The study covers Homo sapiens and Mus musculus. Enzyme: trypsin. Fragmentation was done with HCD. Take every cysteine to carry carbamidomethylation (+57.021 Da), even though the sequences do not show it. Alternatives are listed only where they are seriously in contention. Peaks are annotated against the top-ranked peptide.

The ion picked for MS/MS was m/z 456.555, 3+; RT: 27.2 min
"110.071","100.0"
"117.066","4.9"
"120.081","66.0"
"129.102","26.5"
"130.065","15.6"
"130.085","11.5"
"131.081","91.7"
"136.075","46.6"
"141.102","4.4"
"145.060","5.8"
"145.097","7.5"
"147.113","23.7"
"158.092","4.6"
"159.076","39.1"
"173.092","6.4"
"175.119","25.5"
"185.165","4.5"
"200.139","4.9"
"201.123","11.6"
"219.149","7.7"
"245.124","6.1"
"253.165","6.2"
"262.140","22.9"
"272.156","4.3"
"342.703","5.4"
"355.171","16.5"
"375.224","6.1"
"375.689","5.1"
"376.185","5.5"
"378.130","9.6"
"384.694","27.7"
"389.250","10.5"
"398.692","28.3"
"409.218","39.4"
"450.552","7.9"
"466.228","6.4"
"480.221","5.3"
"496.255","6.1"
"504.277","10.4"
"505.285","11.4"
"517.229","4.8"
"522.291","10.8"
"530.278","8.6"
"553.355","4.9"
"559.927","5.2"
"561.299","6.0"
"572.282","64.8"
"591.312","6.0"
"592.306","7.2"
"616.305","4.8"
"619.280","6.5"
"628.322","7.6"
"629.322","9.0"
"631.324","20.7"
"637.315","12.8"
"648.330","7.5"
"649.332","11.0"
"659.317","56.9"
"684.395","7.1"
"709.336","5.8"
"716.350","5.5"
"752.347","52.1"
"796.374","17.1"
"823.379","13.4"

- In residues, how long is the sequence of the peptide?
  It has 10 residues.

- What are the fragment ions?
  - imm(H), 110.071
- imm(F), 120.081
- y4, 572.282
- b5, 659.317
- imm(Y), 136.075
- y3, 409.218
- b6++, 398.692
- y1, 175.119
- a5, 631.324
- b6, 796.374
- y5++, 355.171
- b4, 530.278
- precursor-H2O+++, 450.552
- y9-NH3++, 619.280
- b2-NH3, 253.165
- y2-NH3, 245.124
- y5, 709.336
- b7++, 480.221
- y1-NH3, 158.092

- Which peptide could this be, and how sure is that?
  LREMEHYFSR
P(correct): 99%
Other possibilities: none close

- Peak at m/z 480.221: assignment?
  m/z 480.221 is due to b7++, that is, the first 7 residues (LREMEHY), charge 2+.

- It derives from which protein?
  Phosphoacetylglucosamine mutase (Pgm3, Q9CYR6, Mus musculus), residues 221 to 230.